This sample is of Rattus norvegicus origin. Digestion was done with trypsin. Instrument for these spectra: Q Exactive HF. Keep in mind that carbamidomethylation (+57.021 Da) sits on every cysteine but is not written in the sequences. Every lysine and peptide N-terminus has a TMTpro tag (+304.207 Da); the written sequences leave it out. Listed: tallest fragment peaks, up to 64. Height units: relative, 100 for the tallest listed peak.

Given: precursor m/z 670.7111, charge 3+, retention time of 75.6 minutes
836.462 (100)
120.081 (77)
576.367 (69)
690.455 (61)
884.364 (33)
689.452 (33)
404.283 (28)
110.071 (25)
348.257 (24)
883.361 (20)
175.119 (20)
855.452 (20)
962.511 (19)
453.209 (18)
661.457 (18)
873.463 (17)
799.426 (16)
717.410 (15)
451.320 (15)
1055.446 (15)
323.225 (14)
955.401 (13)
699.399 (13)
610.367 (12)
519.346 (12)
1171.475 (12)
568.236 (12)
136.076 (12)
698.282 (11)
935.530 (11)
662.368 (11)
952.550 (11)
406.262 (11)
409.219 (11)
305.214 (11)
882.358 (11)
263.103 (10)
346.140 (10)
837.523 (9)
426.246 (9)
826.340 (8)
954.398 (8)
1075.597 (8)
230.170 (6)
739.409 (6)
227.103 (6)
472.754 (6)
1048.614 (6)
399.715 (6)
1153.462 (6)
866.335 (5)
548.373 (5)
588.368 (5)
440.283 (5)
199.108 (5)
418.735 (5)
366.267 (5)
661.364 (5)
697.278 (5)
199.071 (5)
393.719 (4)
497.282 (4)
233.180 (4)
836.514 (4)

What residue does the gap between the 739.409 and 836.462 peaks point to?
Peak-to-peak difference 97.053; matches proline (P), residue mass 97.053.

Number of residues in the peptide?
17 amino acid residues.

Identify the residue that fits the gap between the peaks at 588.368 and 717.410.
With a residue mass of 129.043, glutamate (E) matches the gap of 129.042.

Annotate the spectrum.
175.12: y1 +R
426.25: y4 +PGP
497.28: y5 +A
610.37: y6 +L
739.41: y7 +E
836.46: y8 +P
418.74: y8++
935.53: y9 +V
1048.61: y10 +L
404.28: b1 +V
588.37: b3 +PS
717.41: b4 +E
962.51: b7 +SSA
1075.60: b8 +L
409.22: y4-NH3
699.40: b4-H2O
873.46: b6-H2O
305.21: tag ion

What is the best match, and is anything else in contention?
VPSESSALVPELAPGPR
Estimated probability: 0.99
Not ruled out: none in contention

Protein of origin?
NAC alpha domain containing (Nacad, A0ABK0L8A8), residues 1595 to 1611 (other genes whose proteins hold it: 1).